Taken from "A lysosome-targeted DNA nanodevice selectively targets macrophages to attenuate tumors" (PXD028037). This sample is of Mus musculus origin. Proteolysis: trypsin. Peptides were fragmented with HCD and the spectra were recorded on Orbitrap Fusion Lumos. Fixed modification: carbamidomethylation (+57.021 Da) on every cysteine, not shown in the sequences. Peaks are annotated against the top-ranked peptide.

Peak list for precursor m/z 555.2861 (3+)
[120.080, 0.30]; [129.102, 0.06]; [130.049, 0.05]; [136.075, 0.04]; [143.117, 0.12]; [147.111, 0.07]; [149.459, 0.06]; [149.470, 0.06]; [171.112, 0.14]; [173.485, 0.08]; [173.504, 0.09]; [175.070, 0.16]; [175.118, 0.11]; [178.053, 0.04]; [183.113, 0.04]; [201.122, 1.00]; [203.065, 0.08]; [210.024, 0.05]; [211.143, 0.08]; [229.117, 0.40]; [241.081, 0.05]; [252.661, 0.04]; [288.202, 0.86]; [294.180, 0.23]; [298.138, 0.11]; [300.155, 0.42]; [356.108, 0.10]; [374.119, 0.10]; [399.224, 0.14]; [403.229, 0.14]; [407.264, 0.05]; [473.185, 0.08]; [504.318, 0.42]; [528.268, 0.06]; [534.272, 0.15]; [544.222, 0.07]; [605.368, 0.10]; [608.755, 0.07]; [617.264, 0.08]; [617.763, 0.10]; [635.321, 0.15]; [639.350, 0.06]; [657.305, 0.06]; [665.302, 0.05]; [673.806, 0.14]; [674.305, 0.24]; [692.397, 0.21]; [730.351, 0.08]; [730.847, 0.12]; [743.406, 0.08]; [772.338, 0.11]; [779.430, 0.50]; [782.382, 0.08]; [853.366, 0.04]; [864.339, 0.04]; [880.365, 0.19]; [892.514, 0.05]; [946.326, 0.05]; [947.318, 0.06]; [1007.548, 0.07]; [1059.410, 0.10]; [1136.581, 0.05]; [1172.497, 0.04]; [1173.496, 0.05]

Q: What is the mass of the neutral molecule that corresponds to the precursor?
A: Neutral mass = 3 × (m/z − 1.00728) = 1662.836 Da.

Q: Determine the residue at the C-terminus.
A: K, that is, lysine.

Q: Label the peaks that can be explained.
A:
| m/z | ion |
|---|---|
| 147.111 | y1 |
| 294.180 | y2 |
| 407.264 | y3 |
| 504.318 | y4 |
| 252.661 | y4^2+ |
| 605.368 | y5 |
| 692.397 | y6 |
| 779.430 | y7 |
| 892.514 | y8 |
| 1007.548 | y9 |
| 1136.581 | y10 |
| 229.117 | b2 |
| 300.155 | b3 |
| 399.224 | b4 |
| 528.268 | b5 |
| 657.305 | b6 |
| 772.338 | b7 |
| 129.102 | y1-18 |
| 201.122 | a2 |
| 143.117 | AV-28 internal |
| 171.112 | AV internal |
| 175.070 | SS internal |
| 211.143 | PL internal |
| 356.108 | EED-18 internal |
| 374.119 | EED internal |
| 473.185 | VEED internal |
| 120.080 | imm(F) |

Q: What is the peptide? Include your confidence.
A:
* DIAVEEDLSSTPLFK: 99%

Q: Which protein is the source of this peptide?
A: Neutrophil cytosol factor 4 (Ncf4, P97369), residues 254 to 268.